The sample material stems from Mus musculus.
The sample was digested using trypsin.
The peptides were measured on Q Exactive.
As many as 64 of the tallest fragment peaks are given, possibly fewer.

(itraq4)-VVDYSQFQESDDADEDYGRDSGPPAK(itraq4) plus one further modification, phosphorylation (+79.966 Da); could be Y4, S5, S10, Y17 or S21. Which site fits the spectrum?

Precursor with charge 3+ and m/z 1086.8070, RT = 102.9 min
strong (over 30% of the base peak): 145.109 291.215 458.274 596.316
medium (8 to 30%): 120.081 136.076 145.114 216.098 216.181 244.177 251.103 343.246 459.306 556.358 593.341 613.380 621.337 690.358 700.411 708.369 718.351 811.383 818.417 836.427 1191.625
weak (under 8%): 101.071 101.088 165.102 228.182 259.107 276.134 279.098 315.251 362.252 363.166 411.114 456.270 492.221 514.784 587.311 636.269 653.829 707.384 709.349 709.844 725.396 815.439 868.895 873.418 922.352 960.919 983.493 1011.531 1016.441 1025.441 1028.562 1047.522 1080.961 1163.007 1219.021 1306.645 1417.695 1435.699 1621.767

S10, not S5, is consistent with b5 at 708.369, b6 at 836.427 and b7 at 983.493. Agreement with b4 at 621.337, b5 at 708.369 and b6 at 836.427 is found for S10 but not for Y4. The signal assigned to y10++ at 596.316, y12++ at 718.351 and y10 at 1191.625 is compatible with S10 and not with Y17. S10 bears the modification, and the peptide is (itraq4)-VVDYSQFQES(ph)DDADEDYGRDSGPPAK(itraq4).

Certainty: near certain, 99%
Annotation:
m/z 458.274: b3
m/z 596.316: y10++
m/z 145.109: intact tag
m/z 291.215: y1
m/z 244.177: b1
m/z 556.358: y4
m/z 700.411: y6
m/z 216.181: a1
m/z 621.337: b4
m/z 459.306: y3
m/z 1191.625: y10
m/z 718.351: y12++
m/z 343.246: b2
m/z 690.358: b5-H2O
m/z 811.383: y14++
m/z 136.076: Y immonium
m/z 613.380: y5
m/z 836.427: b6
m/z 120.081: F immonium
m/z 818.417: b6-H2O
m/z 593.341: a4
m/z 708.369: b5
m/z 251.103: internal YS
m/z 216.098: internal SQ
m/z 868.895: y15++
m/z 101.071: Q immonium
m/z 815.439: y7
m/z 653.829: y11++
m/z 362.252: y2
m/z 1435.699: y12
m/z 1028.562: y9
m/z 983.493: b7
m/z 276.134: internal QF
m/z 279.098: internal DY
m/z 492.221: internal DYGR
m/z 587.311: y10-H2O++
m/z 1025.441: y18-H3PO4++
m/z 363.166: internal SQF
m/z 709.844: y12-NH3++
m/z 1163.007: y20-H3PO4++
m/z 960.919: y17-H3PO4++
m/z 1621.767: y14
m/z 709.349: y12-H2O++
m/z 315.251: a2
m/z 1306.645: y11
m/z 514.784: y9++
m/z 1417.695: y12-H2O
m/z 1011.531: y9-NH3